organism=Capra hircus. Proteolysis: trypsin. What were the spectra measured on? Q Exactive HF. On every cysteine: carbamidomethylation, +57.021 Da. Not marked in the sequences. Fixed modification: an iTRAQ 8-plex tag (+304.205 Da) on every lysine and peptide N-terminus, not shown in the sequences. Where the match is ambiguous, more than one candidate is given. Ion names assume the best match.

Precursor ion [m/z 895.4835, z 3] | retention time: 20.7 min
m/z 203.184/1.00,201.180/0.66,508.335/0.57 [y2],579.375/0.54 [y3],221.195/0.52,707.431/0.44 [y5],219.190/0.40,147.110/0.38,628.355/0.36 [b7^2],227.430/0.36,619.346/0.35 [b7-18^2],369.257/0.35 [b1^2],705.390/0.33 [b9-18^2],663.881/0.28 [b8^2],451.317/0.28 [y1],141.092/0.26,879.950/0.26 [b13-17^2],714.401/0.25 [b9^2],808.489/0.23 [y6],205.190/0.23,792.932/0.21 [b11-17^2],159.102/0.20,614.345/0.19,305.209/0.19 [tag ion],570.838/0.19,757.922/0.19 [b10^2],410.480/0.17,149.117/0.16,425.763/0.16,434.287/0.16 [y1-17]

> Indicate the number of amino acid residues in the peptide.
Peptide length = 20 residues.

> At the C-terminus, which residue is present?
Lysine [K].

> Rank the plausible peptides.
1. KEGTGSSATSSSSTTGAAGK [99%]

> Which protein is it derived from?
MPN domain-containing protein (A0A8C2SB25), residues 5 to 24; number of other genes with the same peptide: 1.

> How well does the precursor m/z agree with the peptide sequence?
The error is -3.9 ppm, given a calculated m/z of 895.4870.

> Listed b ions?
b1, b7, b8, b9 and b10.